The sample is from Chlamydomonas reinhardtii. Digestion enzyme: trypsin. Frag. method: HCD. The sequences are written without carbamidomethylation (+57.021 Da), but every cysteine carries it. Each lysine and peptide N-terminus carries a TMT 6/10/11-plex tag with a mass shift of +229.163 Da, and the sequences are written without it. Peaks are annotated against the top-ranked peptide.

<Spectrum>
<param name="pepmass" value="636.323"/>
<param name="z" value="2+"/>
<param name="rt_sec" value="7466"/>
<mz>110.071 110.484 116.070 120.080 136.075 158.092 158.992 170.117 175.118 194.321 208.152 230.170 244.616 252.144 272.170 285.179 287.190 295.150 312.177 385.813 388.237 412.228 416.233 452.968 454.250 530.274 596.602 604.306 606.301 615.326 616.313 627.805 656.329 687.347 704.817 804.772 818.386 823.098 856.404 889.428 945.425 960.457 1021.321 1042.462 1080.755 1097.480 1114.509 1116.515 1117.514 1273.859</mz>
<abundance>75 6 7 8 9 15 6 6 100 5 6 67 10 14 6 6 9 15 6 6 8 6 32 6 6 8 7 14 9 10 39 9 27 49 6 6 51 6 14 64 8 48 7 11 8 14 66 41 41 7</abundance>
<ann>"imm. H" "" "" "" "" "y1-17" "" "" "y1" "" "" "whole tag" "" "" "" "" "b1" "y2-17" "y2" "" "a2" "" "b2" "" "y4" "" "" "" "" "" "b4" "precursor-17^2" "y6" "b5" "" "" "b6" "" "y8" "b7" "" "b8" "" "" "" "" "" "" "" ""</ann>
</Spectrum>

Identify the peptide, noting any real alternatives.
GEAEAMAAHR
Match confidence: high

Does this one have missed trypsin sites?
Zero missed sites.

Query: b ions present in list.
b1, b2, b4, b5, b6, b7 and b8.

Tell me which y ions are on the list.
y1, y2, y4, y6 and y8.

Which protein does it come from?
Calponin-homology (CH) domain-containing protein (CHLRE_17g704300v5, A0A2K3CP55), residues 544 to 553.